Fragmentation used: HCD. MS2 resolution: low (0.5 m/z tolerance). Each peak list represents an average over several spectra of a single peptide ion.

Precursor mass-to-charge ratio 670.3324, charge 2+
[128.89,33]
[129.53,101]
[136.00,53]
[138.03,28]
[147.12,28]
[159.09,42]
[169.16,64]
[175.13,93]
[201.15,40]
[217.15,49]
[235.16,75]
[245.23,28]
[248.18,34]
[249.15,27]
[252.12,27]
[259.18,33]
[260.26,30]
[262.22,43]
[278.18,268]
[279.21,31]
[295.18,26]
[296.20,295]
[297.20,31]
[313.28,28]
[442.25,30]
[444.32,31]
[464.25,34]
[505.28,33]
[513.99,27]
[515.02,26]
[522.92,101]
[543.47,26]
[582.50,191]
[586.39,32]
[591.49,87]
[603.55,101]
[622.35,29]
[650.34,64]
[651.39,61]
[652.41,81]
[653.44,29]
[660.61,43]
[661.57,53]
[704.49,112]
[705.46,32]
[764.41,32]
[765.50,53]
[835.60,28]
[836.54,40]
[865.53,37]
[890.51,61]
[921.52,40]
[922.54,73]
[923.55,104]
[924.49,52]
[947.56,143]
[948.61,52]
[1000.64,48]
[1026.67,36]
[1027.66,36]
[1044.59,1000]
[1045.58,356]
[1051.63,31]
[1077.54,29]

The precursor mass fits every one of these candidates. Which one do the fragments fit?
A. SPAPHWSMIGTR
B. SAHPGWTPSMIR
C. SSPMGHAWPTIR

Pick B, SAHPGWTPSMIR. b and y ions matched: 1 for A, 11 for B and 1 for C.

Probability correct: 99%
Fragment matches: {"175.13": "y1", "278.18": "b3-H2O", "296.20": "b3", "522.92": "y9^2+", "582.50": "y10-H2O^2+", "586.39": "y5-NH3", "591.49": "y10^2+", "603.55": "y5", "704.49": "y6", "705.46": "y6 isotope", "890.51": "y7", "921.52": "b9", "947.56": "y8", "948.61": "y8 isotope", "1026.67": "y9-H2O", "1044.59": "y9", "1045.58": "y9 isotope"}